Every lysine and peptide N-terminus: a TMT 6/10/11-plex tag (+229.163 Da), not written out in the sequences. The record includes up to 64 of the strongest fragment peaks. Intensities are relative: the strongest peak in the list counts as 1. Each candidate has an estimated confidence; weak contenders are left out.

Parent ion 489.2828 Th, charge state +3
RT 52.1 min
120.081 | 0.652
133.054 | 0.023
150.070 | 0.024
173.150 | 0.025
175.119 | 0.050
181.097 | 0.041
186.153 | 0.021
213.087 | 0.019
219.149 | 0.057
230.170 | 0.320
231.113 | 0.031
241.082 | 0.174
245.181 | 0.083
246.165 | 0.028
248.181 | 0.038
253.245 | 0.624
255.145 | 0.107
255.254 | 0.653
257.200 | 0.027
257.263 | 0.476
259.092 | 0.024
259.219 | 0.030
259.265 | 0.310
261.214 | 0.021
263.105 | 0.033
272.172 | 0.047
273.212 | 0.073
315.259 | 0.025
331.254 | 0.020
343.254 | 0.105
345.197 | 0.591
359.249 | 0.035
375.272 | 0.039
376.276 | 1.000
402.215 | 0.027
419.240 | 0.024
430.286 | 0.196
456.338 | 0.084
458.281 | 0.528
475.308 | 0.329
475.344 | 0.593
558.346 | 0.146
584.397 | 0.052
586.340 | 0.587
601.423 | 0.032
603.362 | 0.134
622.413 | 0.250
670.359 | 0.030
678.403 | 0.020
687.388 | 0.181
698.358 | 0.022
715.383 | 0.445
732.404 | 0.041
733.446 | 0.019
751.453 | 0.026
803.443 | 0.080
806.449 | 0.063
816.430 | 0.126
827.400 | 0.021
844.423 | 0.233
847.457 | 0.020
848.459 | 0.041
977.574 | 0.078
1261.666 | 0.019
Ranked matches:
* DLQEEFVK (99%)
Formula: C61[13C]8H110N12[15N]2O20; Monoisotopic mass: 1464.8230 Da; Precursor mass error: +2.4 ppm; Explained intensity: 60%; Bonds covered: 7 of 7; Precursor neutral mass: 1464.827 Da
Labelled peaks:
376.276 y1
120.081 Imm-F
475.344 y2
345.197 b1
586.340 b3
458.281 b2
715.383 b4
230.170 cleaved tag
622.413 y3
844.423 b5
430.286 a2
687.388 a4
241.082 internal EE-18
558.346 a3
816.430 a5
359.249 y1-17
751.453 y4
259.092 internal EE
698.358 b4-17
827.400 b5-17
733.446 y4-18

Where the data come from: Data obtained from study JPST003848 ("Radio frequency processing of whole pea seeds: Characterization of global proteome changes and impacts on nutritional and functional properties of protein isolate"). Organism: Lathyrus oleraceus subsp. oleraceus. Conditions of this sample: material: seed protein isolate. The protein sample was treated with trypsin for digestion. The spectra were recorded on Q Exactive.